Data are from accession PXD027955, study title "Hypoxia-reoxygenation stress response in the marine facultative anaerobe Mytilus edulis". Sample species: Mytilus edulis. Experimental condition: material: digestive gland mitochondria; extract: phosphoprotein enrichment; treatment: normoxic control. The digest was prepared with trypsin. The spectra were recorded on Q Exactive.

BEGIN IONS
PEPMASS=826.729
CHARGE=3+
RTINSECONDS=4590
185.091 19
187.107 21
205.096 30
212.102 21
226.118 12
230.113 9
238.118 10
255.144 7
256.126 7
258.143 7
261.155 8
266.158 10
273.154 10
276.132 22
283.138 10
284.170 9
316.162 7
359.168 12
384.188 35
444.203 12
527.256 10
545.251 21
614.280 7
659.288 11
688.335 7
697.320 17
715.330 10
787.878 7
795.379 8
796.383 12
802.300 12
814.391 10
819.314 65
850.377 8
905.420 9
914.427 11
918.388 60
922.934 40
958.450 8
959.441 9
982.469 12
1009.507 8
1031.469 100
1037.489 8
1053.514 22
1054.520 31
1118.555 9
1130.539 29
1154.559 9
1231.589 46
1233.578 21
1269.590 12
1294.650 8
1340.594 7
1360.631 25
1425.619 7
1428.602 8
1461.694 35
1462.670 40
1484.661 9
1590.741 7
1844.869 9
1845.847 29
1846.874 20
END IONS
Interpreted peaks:
284.170: y2
444.203: y3
545.251: y4
659.288: y5
819.314: y6
918.388: y7
1031.469: y8
1130.539: y9
1231.589: y10
1360.631: y11
1461.694: y12
795.379: y13^2
1844.869: y16
922.934: y16^2
958.450: y17^2
187.107: b2
1118.555: b12
266.158: y2-H2O
802.300: y6-NH3
914.427: y16-NH3^2
316.162: b3-H2O
185.091: int. PS
205.096: int. FG
212.102: int. QT-H2O
230.113: int. QT
238.118: int. APS-H2O
256.126: int. APS
276.132: int. FGA
384.188: int. PSAQ
614.280: int. PSAQTE
Assignment: SVFGATAPSAQTETVLVC(+57.02)NTC(+57.02)HK
Match confidence: 99%
Competing matches: none
Theoretical neutral mass: 2477.1679 Da
Backbone bonds with an ion: 15 of 22
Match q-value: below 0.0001
Source protein: Protrudin (MEDL_33191, A0A8S3SFP8)